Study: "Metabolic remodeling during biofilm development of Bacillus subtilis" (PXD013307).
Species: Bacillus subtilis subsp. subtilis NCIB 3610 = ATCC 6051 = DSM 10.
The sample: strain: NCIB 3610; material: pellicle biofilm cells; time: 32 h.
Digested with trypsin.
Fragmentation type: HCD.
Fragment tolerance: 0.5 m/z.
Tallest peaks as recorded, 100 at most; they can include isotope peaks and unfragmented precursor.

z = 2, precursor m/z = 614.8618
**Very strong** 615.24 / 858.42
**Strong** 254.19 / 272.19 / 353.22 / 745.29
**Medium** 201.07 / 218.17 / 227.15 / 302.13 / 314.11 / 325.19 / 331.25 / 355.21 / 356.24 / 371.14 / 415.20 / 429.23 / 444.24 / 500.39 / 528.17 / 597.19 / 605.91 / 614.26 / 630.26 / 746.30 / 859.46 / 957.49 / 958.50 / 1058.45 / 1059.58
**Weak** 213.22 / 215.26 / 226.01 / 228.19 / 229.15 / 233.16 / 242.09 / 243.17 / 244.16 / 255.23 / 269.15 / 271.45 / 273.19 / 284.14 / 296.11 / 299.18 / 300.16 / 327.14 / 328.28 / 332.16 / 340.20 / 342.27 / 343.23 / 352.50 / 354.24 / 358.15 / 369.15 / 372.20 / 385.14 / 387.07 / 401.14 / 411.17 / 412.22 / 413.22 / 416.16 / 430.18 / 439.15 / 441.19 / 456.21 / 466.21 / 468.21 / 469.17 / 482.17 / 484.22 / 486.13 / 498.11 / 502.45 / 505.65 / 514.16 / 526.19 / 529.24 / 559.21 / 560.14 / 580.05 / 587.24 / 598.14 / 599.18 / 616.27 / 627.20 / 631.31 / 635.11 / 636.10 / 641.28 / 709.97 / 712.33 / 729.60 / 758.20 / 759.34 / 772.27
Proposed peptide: GITVIDADIIAK [almost certain]
Chemical formula: C55H97N13O18; Precursor error: +1.3 ppm; Matched intensity: 48%; Bond coverage: 9 of 11; Taxon: Bacillus subtilis; Stretches of unproven order: G1-I2, A11-K12
Explained peaks:
m/z 858.42: y8
m/z 254.19: b3-18
m/z 745.29: y7
m/z 272.19: b3
m/z 353.22: b4-18
m/z 859.46: y8 isotope
m/z 331.25: y3
m/z 630.26: y6
m/z 957.49: y9
m/z 1058.45: y10
m/z 201.07: y2-17
m/z 746.30: y7 isotope
m/z 218.17: y2
m/z 371.14: b4
m/z 444.24: y4
m/z 1059.58: y10 isotope
m/z 605.91: parent-18^2
m/z 958.50: y9 isotope
m/z 314.11: y3-17
m/z 343.23: a4
m/z 599.18: b6
m/z 354.24: b4-18 isotope
m/z 484.22: b5
m/z 244.16: a3
m/z 559.21: y5
m/z 466.21: b5-18
m/z 456.21: a5
m/z 631.31: y6 isotope
m/z 372.20: b4 isotope